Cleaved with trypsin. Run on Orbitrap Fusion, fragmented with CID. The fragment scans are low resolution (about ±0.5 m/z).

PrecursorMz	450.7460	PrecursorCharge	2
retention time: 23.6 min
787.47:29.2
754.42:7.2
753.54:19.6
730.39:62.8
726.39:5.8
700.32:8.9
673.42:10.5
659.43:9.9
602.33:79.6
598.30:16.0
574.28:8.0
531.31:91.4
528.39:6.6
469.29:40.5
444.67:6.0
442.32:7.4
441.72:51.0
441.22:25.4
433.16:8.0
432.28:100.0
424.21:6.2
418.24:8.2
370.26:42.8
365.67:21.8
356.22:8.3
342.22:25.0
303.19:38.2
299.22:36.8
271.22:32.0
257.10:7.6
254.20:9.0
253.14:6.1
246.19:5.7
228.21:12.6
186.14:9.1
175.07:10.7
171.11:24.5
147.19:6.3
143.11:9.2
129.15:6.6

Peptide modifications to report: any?
Nope.

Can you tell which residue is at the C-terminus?
That is arginine (R).

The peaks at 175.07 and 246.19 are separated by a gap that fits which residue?
Observed 71.12, residue mass 71.04, matched to alanine (A).

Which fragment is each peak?
  175.07 y1 +R
  246.19 y2 +A
  303.19 y3 +G
  432.28 y4 +E
  531.31 y5 +V
  602.33 y6 +A
  673.42 y7 +A
  730.39 y8 +G
  365.67 y8²⁺
  787.47 y9 +G
  171.11 b2 +LG
  299.22 b4 +GA
  370.26 b5 +A
  469.29 b6 +V
  598.30 b7 +E
  726.39 b9 +GA
  143.11 a2
  271.22 a4
  342.22 a5
  228.21 b3 or y2-H2O
  441.72 parent-H2O²⁺
  433.16 y4 M+1

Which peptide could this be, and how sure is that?
1) LGGAAVEGAR, 99%

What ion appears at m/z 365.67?
m/z: 365.67 | Ion: y8²⁺ | Description: the last 8 residues (GAAVEGAR), charge 2+

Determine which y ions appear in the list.
y1, y2, y3, y4, y5, y6, y7, y8 and y9.

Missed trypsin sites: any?
Missed cleavages: none.